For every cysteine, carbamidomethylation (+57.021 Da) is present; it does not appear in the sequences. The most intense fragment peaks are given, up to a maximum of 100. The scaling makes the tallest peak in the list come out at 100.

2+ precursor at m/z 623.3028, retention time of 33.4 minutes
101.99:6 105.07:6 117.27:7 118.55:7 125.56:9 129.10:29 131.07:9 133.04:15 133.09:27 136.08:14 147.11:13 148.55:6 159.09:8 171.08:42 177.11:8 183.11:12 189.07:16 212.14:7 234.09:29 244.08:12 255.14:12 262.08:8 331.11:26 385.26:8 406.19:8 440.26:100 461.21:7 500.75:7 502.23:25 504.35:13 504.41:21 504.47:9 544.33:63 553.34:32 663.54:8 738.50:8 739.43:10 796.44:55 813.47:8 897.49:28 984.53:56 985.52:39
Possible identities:
  CTSTGWIPAPR | firm, 99%
Monoisotopic mass: 1244.5972 Da | Mass error: -4.9 ppm | Matched intensity: 47% | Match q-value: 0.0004 | Species: Homo sapiens | Order not fixed by the main ion series: C1-T2, P8-R11
Assignments: 440.26 [y4]; 984.53 [y9]; 796.44 [y7]; 553.34 [y5]; 234.09 [a2]; 897.49 [y8]; 331.11 [b3-H2O]; 133.04 [a1]; 255.14 [y2-NH3]; 244.08 [b2-H2O]; 739.43 [y6]; 262.08 [b2]; 159.09 [imm. W]

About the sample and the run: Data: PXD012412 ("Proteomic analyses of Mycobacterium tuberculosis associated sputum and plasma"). Species listed for the study: Mycobacterium tuberculosis and Homo sapiens. Sample conditions: material: blood plasma; extract: FASP tryptic digest. Enzyme used for proteolysis: trypsin. MS instrument: Q Exactive | fragmentation: HCD.